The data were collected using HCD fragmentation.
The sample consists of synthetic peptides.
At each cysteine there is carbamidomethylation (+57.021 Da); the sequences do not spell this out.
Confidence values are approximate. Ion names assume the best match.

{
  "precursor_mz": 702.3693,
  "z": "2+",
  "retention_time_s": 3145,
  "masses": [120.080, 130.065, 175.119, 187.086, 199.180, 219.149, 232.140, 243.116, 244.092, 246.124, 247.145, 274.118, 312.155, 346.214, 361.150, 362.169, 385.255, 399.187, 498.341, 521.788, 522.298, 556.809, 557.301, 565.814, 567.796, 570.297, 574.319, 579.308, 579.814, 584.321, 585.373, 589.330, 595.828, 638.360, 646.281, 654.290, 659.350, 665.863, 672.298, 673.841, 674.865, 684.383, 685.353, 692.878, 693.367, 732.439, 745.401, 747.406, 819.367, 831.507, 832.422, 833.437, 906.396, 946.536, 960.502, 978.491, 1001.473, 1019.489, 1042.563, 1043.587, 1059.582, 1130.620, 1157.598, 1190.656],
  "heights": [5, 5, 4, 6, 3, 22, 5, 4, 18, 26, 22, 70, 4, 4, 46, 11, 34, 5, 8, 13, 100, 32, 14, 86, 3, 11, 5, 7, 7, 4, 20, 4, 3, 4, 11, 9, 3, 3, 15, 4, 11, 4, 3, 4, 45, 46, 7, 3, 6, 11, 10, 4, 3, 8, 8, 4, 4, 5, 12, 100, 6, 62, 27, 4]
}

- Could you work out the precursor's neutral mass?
  With 1.00728 as the proton mass, (m/z − 1.00728) × 2 = 1402.724 Da.

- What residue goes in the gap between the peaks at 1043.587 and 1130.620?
  Gap 87.033: serine (S), residue mass 87.032.

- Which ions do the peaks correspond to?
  [(175.119, "y1"), (385.255, "y3"), (498.341, "y4"), (585.373, "y5"), (732.439, "y6"), (831.507, "y7"), (946.536, "y8"), (1043.587, "y9"), (522.298, "y9^2+"), (1130.620, "y10"), (565.814, "y10^2+"), (274.118, "b2"), (361.150, "b3"), (672.298, "b6"), (819.367, "b7"), (906.396, "b8"), (1019.489, "b9"), (556.809, "y10-H2O^2+"), (557.301, "y10-NH3^2+"), (654.290, "b6-H2O"), (1001.473, "b9-H2O"), (246.124, "a2"), (693.367, "p-H2O^2+"), (219.149, "int VF-CO"), (247.145, "int VF"), (312.155, "int PDV"), (362.169, "int DVF"), (399.187, "int SPDV"), (120.080, "immonium F")]

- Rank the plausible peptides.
  #1 SWSPDVFSLPLR: 0.99

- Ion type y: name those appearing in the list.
  y1, y3, y4, y5, y6, y7, y8, y9 and y10.

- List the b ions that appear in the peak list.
  b2, b3, b6, b7, b8 and b9.